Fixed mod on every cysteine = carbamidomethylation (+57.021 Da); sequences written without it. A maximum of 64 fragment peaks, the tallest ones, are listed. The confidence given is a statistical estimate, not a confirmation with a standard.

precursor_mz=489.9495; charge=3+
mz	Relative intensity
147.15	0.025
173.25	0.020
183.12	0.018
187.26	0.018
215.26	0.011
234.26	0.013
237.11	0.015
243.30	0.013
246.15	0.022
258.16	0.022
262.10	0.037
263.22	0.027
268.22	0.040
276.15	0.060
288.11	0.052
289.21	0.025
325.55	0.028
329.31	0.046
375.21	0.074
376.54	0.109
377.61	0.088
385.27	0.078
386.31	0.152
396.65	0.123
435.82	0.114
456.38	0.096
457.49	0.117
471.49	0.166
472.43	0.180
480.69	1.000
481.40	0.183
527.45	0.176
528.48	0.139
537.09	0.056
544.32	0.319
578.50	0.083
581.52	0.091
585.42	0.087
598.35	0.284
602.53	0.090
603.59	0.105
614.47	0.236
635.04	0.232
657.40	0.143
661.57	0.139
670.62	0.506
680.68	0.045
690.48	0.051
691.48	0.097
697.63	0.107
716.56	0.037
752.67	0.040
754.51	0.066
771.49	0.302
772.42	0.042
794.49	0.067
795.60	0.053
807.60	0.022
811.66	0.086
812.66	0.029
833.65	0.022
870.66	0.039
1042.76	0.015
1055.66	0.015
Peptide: KAILTAVNIMHEK, 99%
PTMs: none
Elemental formula: C65H114N18O18S
Error: -0.8 ppm
Intensity explained: 46%
Taxon: Staphylococcus aureus
Neutral mass: 1466.827 Da
Fragment assignments:
147.15 → y1
276.15 → y2
329.31 → y5++
386.31 → y6++
435.82 → y7++
471.49 → y8++
527.45 → b5
544.32 → y4
578.50 → y10++
598.35 → b6
635.04 → y11++
657.40 → y5
661.57 → b12++ or y12-H2O++
670.62 → y12++
697.63 → b7
754.51 → y6-NH3
771.49 → y6
772.42 → y6 isotope
811.66 → b8
812.66 → b8 isotope
870.66 → y7
1055.66 → b10

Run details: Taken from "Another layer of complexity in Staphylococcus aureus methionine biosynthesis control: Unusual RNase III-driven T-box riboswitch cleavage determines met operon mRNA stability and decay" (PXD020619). The sample was taken from Staphylococcus aureus subsp. aureus str. Newman. Recorded for this sample: strain: Newman; material: cells; medium: chemically defined medium without methionine; treatment: methionine addition after methionine deprivation; dose: 10 mM methionine. Peptides were produced with trypsin as the protease. Expect fragment mass errors of up to 0.5 m/z.